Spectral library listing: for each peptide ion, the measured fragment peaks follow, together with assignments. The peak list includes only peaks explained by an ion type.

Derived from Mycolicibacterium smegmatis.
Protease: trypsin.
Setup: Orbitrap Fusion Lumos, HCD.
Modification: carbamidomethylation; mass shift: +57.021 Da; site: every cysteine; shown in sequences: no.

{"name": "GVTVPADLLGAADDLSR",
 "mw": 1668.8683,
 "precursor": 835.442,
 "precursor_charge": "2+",
 "peaks": [[157.097,86,"b2"],[240.133,645,"b3-H2O"],[258.144,446,"b3"],[284.123,178,"internal PAD"],[339.201,288,"b4-H2O"],[369.212,59,"internal TVPA"],[375.233,72,"y3"],[397.206,88,"internal PADL"],[490.260,88,"y4"],[510.290,54,"internal PADLL"],[605.286,58,"y5"],[657.336,268,"y13++"],[676.323,135,"y6"],[747.361,83,"y7"],[804.380,622,"y8"],[917.465,225,"y9"],[1030.545,168,"y10"],[1145.582,104,"y11"],[1313.661,1000,"y13"]]}
Conf.: very high